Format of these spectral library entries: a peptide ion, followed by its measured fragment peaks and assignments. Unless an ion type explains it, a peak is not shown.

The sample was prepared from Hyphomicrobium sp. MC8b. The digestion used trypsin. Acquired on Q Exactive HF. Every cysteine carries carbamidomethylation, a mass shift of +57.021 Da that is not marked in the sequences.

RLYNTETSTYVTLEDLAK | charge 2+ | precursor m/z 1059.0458
• 147.11 503 y1
• 187.14 394 TL-CO internal
• 201.12 104 y2-NH3
• 215.14 332 TL internal
• 218.15 779 y2
• 243.13 91 LE internal
• 245.08 86 ED internal
• 331.23 444 y3
• 358.16 308 LED internal
• 446.26 421 y4
• 459.21 240 TLED internal
• 524.76 118 b9-H2O++
• 525.25 127 b9-NH3++
• 557.29 68 y5-H2O
• 575.30 246 y5
• 606.29 104 b10-H2O++
• 606.79 226 b10-NH3++
• 706.35 231 b12-H2O++
• 706.85 237 b12-NH3++
• 715.35 280 b12++
• 715.85 296 b12++ iso1
• 777.39 373 b6
• 789.43 219 y7
• 878.44 236 b7
• 947.45 82 b8-H2O
• 965.46 207 b8
• 1048.50 334 b9-H2O
• 1050.53 136 parent-NH3++
• 1051.55 94 y9
• 1066.51 642 b9
• 1201.58 235 a10
• 1212.55 83 b10-NH3
• 1229.57 855 b10
• 1300.65 592 a11
• 1328.65 992 b11
• 1411.67 311 b12-H2O
• 1429.69 459 b12
• 1514.79 138 a13
• 1542.79 79 b13
• 1671.82 214 b14
• 1769.82 233 b15-NH3
• 1786.87 1000 b15
• 1899.93 221 b16
• 1942.96 88 y17-H2O
• 1970.99 102 b17
Probability: 99%

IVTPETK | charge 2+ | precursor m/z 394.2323
• 70.07 83 immonium P
• 72.08 304 immonium V
• 84.08 66 immonium K-NH3
• 86.10 1000 immonium L/I
• 129.10 145 y1-H2O
• 130.09 17 y1-NH3
• 147.11 55 y1
• 171.11 49 TP-CO internal
• 185.16 489 a2
• 199.11 93 TP internal
• 213.16 89 b2
• 227.10 93 PE internal
• 230.15 54 y2-H2O
• 248.16 212 y2
• 310.14 25 TPE-H2O internal
• 328.15 103 TPE internal
• 359.19 66 y3-H2O
• 456.24 19 y4-H2O
• 474.25 184 y4
• 557.29 26 y5-H2O
• 575.30 110 y5
Probability: 95%

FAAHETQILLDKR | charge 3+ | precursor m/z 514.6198
• 110.07 191 immonium H
• 120.08 613 immonium F
• 158.09 27 y1-NH3
• 175.12 389 y1
• 181.11 21 AH-CO internal
• 191.12 143 a2
• 209.10 119 AH internal
• 219.11 83 b2
• 266.17 28 y4++
• 267.11 94 HE internal
• 280.14 53 AAH internal
• 286.19 65 y2-NH3
• 303.21 1000 y2
• 338.15 53 AHE internal
• 350.15 18 HET-H2O internal
• 368.16 15 HET internal
• 399.21 29 a4
• 409.18 16 AAHE internal
• 418.24 114 y3
• 427.21 70 b4
• 496.21 24 HETQ internal
• 528.25 17 a5
• 531.32 208 y4
• 556.25 99 b5
• 639.29 85 b6-H2O
• 644.41 222 y5
• 657.30 70 b6
• 757.49 76 y6
• 767.35 73 b7-H2O
• 785.36 161 b7
• 898.45 28 b8
• 986.59 24 y8
• 1115.64 51 y9
Probability: 99%

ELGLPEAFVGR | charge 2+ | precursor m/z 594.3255
• 84.04 53 immonium E-H2O
• 86.10 737 immonium L/I
• 102.06 66 a1
• 112.09 23 immonium R-NH3
• 120.08 101 immonium F
• 143.12 153 LG-CO internal
• 158.09 27 y1-NH3
• 171.11 49 LG internal
• 175.12 168 y1
• 199.11 110 PE-CO internal
• 215.12 41 y2-NH3
• 215.14 384 a2
• 219.11 39 AF internal
• 225.12 551 b2-H2O
• 227.10 147 PE internal
• 232.14 68 y2
• 243.13 131 b2
• 282.15 104 b3-H2O
• 298.14 195 PEA internal
• 300.16 207 b3
• 331.21 18 y3
• 348.16 18 EAF internal
• 388.21 57 y7++
• 445.21 88 PEAF internal
• 478.28 67 y4
• 549.31 356 y5
• 660.35 18 y6-H2O
• 678.36 139 y6
• 758.38 56 y7-NH3
• 775.41 1000 y7
• 945.52 187 y9
Probability: 99%

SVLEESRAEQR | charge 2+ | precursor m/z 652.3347
• 112.09 103 immonium R-NH3
• 157.11 31 y1-H2O
• 159.11 1000 a2
• 175.12 486 y1
• 187.11 510 b2
• 215.14 105 LE-CO internal
• 243.13 142 LE internal
• 285.17 33 y2-H2O
• 286.15 92 y2-NH3
• 300.19 108 b3
• 303.18 771 y2
• 372.18 28 LEE internal
• 373.70 248 y6++
• 432.22 37 y3
• 438.22 152 y7++
• 503.26 129 y4
• 559.28 47 y9++
• 643.33 118 parent-H2O++
• 729.36 146 y6-NH3
• 801.41 101 b7
• 858.41 171 y7-NH3
• 973.49 178 a9
• 987.45 324 y8-NH3
• 1001.49 412 b9
• 1100.53 344 y9-NH3
• 1129.55 125 b10
Probability: 99%

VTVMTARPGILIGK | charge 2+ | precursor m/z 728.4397
• 104.05 35 immonium M
• 129.10 1000 y1-H2O
• 130.09 190 y1-NH3
• 147.11 234 y1
• 155.08 66 PG internal
• 173.13 451 a2
• 183.11 357 b2-H2O
• 186.12 200 y2-H2O
• 187.11 76 y2-NH3
• 201.12 441 b2
• 203.12 83 VM-CO internal
• 204.13 726 y2
• 231.12 57 VM internal
• 268.17 86 PGI internal
• 282.18 467 b3-H2O
• 300.19 71 b3
• 317.22 265 y3
• 381.25 69 PGIL internal
• 430.30 99 y4
• 628.38 89 y12++
• 678.90 70 y13++
• 697.46 135 y7
• 759.41 168 b7
• 853.55 35 y8
• 924.60 135 y9
• 1025.65 477 y10
• 1111.67 313 a11
• 1139.66 436 b11
• 1156.69 586 y11
• 1224.75 376 a12
• 1252.76 131 b12
• 1255.75 332 y12
• 1309.76 87 b13
• 1356.79 90 y13
Probability: 99%